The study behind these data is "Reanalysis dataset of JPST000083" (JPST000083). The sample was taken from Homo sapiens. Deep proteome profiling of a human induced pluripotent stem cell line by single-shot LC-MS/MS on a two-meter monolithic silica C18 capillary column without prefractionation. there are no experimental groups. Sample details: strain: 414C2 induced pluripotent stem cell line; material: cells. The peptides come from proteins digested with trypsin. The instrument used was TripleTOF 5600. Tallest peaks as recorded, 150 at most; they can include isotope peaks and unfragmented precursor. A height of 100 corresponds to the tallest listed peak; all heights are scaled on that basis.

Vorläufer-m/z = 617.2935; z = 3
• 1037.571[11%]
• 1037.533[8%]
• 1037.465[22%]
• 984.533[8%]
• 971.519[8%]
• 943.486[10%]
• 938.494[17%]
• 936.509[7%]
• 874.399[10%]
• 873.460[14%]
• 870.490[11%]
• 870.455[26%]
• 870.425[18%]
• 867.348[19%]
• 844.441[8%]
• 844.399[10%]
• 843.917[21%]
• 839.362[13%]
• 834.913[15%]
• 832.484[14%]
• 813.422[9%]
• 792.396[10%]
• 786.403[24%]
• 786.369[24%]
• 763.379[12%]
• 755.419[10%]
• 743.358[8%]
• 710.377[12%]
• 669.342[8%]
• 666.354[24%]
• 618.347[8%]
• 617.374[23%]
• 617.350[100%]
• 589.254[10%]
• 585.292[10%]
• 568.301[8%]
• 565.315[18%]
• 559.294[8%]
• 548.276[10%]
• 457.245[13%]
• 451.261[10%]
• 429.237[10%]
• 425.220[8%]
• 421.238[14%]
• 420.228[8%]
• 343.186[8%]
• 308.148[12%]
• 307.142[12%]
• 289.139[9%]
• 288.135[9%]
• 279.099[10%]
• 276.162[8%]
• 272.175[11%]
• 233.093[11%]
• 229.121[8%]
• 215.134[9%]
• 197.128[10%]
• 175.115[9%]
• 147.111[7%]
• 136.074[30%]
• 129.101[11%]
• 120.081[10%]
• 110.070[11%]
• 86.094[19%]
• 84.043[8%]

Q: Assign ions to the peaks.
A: 451.261 = y3; 565.315 = y4; 666.354 = y5; 813.422 = y6; 870.455 = y7; 786.403 = y13^2+; 843.917 = y14^2+; 279.099 = b2; 867.348 = b7; 1037.465 = b9; 548.276 = y4-NH3; 834.913 = y14-H2O^2+; 839.362 = a7; 86.094 = immonium L/I; 120.081 = immonium F; 136.074 = immonium Y

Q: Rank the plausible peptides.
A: YDSDRTELGFTNYIR
How sure: high
Alternatives: n/a

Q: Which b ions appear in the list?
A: b2, b7 and b9.

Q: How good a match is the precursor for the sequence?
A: The computed m/z is 617.2954; the error is therefore -3.0 ppm.

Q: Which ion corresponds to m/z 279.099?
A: Identity of m/z 279.099: b2 - the first 2 residues (YD), charge 1+.